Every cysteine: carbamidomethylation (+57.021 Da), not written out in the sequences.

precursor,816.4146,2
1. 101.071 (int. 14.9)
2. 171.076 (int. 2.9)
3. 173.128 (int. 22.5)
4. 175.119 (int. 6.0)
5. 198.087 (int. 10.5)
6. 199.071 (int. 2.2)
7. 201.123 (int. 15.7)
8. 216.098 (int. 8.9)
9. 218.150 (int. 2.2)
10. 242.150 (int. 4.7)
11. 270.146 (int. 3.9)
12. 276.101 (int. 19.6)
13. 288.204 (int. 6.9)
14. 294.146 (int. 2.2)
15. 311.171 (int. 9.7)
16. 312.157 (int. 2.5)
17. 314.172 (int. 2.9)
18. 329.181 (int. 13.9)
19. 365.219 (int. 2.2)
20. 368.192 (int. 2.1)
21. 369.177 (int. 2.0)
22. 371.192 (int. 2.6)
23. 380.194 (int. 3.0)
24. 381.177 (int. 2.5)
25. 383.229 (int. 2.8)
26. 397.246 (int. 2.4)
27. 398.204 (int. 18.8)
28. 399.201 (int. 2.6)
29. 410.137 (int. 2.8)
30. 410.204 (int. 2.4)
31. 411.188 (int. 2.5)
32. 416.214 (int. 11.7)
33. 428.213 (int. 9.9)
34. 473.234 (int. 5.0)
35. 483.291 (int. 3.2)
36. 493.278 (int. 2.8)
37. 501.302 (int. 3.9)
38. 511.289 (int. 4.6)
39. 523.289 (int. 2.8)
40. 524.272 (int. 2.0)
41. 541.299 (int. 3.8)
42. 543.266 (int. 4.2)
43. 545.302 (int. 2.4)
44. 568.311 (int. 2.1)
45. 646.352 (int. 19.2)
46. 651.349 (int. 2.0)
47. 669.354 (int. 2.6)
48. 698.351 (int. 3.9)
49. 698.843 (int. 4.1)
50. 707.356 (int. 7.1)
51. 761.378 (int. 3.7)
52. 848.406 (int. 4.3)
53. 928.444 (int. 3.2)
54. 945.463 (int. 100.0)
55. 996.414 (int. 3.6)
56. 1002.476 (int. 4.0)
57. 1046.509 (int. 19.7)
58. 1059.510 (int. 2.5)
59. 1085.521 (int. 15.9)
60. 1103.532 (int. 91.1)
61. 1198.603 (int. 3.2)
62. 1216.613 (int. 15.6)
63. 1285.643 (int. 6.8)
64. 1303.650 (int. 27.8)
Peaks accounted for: 175.12 [y1 +R]; 288.20 [y2 +L]; 545.30 [y4 +QE]; 646.35 [y5 +T]; 761.38 [y6 +D]; 848.41 [y7 +S]; 945.46 [y8 +P]; 473.23 [y8++]; 1046.51 [y9 +T]; 1103.53 [y10 +G]; 1216.61 [y11 +L]; 1303.65 [y12 +S]; 201.12 [b2 +SL]; 329.18 [b3 +Q]; 416.21 [b4 +S]; 928.44 [y8-NH3]; 1085.52 [y10-H2O]; 543.27 [y10-H2O++]; 1198.60 [y11-H2O]; 1285.64 [y12-H2O]; 707.36 [y13-H2O++]; 311.17 [b3-H2O]; 312.16 [b3-NH3]; 398.20 [b4-H2O]; 511.29 [b5-H2O]; 568.31 [b6-H2O]; 669.35 [b7-H2O]; 173.13 [a2]; 198.09 [int. QS-H2O]; 216.10 [int. QS]; 242.15 [int. LQ]; 371.19 [int. QEL]; 101.07 [immonium Q]
ID: SLQSLGTPSDTQELR
Chance of being right: 99%
Modifications: none
Molecular formula: C67H114N20O27

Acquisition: Conditions of this sample: run type: standard. MS2 fragmentation method: HCD. Sample: chemically synthesised peptides.